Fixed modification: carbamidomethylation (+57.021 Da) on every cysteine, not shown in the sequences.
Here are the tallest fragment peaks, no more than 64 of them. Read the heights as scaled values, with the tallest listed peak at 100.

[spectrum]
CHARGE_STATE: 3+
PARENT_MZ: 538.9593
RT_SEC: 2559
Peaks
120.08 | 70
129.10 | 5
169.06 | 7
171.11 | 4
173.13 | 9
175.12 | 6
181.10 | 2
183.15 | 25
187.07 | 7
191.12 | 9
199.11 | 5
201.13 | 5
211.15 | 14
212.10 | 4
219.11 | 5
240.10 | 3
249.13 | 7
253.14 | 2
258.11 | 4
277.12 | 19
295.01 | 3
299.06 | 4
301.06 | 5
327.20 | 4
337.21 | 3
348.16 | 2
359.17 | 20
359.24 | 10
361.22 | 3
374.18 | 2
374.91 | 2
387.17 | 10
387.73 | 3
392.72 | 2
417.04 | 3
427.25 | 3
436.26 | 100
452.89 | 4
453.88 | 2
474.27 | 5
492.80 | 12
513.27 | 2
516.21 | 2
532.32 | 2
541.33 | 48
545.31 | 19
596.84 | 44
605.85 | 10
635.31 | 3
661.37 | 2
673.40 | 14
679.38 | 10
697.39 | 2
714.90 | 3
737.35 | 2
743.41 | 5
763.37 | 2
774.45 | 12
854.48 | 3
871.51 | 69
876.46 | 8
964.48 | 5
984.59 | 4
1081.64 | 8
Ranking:
  EGAFEPLPTKADALR | 0.99
Theoretical neutral mass: 1613.8413 Da | Precursor error: +9.1 ppm | Bonds covered: 13 of 14 | Taxon: Homo sapiens
Annotation:
120.08 → imm. F
169.06 → b2-H2O
171.11 → PT-CO internal
175.12 → y1
181.10 → PT-H2O internal
183.15 → PL-CO internal
187.07 → b2
191.12 → AF-CO internal
199.11 → PT internal
211.15 → PL internal
219.11 → AF internal
240.10 → b3-H2O
249.13 → FE-CO internal
258.11 → b3
277.12 → FE internal
327.20 → PTK internal
337.21 → y6²⁺
348.16 → AFE internal
359.24 → y3
374.18 → FEP internal
387.17 → b4-H2O
387.73 → y7²⁺
427.25 → y8-H2O²⁺
436.26 → y8²⁺
474.27 → y4
492.80 → y9²⁺
513.27 → PTKAD internal
516.21 → b5-H2O
532.32 → y10-H2O²⁺
541.33 → y10²⁺
545.31 → y5
596.84 → y11-H2O²⁺
605.85 → y11²⁺
673.40 → y6
679.38 → y12²⁺
714.90 → y13²⁺
743.41 → y14²⁺
774.45 → y7
854.48 → y8-NH3
871.51 → y8
984.59 → y9
1081.64 → y10

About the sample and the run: This one is from Homo sapiens. Digest: trypsin. Dissociation method: HCD.